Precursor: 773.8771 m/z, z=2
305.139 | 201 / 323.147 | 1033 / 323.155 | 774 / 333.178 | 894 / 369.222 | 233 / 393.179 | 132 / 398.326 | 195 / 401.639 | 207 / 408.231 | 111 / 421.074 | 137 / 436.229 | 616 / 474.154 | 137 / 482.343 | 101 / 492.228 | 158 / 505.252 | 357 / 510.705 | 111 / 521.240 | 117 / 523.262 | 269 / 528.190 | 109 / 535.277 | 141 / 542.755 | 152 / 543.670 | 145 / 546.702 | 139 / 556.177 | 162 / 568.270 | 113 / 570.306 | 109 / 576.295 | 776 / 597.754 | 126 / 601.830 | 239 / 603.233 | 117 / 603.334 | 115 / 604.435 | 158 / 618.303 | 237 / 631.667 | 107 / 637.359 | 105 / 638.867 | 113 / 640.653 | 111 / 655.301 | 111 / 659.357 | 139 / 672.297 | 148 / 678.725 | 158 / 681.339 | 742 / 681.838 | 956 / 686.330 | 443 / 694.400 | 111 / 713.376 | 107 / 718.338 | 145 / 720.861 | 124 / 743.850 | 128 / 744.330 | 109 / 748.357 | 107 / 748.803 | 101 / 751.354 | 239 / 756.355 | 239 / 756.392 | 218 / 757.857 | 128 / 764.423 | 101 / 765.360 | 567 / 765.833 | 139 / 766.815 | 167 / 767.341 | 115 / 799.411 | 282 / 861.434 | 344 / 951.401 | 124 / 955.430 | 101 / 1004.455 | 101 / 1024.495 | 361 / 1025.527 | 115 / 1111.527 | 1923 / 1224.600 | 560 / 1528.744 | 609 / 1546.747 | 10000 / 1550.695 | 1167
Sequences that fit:
* ANHLSYLGDGSVGEK - 0.99
Modified residues: none; Chemical formula: C66H103N19O24; Calculated mass: 1545.7423 Da; Mass error: -1.7 ppm; Matched intensity: 67%; Backbone bonds with an ion: 8 of 14; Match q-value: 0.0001; Source protein: Bifunctional protein GlmU (glmU, B8GYT1); Protein positions: 354-368; Organism: Caulobacter vibrioides; Residues whose order the peaks leave open: A1-N2, G8-D9, G10-V12, G13-K15
Peak identities: prec = 1546.75, y11 = 1111.53, b3 = 323.15, y13++ M+1 = 681.84, y3 = 333.18, y6 = 576.30, y13++ = 681.34, b4 = 436.23, prec-NH3++ = 765.36, y12 = 1224.60, b6 = 686.33, y10 = 1024.50, b5-H2O = 505.25, y9 = 861.43, b7 = 799.41, b5 = 523.26, b3-H2O = 305.14

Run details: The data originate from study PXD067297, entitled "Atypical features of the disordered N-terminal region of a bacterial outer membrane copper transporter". Species: Caulobacter vibrioides NA1000. Periplasmic/OM extraction with Zwittergent, FASP digestion with trypsin or trypsin/Glu-C, nanoElute C18 column, timsTOF Pro PASEF, Mascot search. Sample conditions: strain: NA1000; medium: PYE. The digesting enzyme was trypsin. Measurements were performed with timsTOF Pro as the instrument.